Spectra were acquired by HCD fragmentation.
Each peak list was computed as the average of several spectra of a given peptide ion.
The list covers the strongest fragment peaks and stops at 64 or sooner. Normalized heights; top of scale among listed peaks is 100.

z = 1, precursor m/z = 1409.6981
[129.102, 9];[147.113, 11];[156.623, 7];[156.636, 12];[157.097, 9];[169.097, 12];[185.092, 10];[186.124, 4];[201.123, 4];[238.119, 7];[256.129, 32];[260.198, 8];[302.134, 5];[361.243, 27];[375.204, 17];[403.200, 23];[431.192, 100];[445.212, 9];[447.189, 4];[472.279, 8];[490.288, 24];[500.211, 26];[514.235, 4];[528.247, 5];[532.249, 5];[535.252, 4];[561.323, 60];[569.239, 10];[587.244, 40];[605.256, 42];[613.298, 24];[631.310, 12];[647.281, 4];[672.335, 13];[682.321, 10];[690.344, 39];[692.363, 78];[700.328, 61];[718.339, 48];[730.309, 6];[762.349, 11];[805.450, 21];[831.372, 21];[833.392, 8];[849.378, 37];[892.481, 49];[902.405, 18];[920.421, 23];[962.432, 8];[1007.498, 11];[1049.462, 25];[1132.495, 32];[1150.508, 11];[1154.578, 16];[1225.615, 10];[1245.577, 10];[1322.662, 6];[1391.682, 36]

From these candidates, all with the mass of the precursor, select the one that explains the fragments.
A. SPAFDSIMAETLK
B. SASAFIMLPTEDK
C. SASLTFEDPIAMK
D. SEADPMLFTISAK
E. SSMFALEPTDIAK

A.

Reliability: 0.99
Peaks accounted for: 129.102 y1-18; 147.113 y1; 157.097 a2; 169.097 int PA; 185.092 b2; 201.123 int SI; 256.129 b3; 260.198 y2; 302.134 int AET; 361.243 y3; 375.204 a4; 403.200 b4; 431.192 int PAFD; 445.212 int IMAE; 447.189 int DSIM; 472.279 y4-18; 490.288 y4; 561.323 y5; 587.244 b6-18; 605.256 b6; 631.310 int PAFDSI; 690.344 a7; 692.363 y6; 700.328 b7-18; 718.339 b7; 805.450 y7; 831.372 b8-18; 849.378 b8; 892.481 y8; 902.405 b9-18; 920.421 b9; 1007.498 y9; 1049.462 b10; 1132.495 b11-18; 1150.508 b11; 1154.578 y10; 1225.615 y11; 1245.577 b12-18; 1322.662 y12; 1391.682 parent-18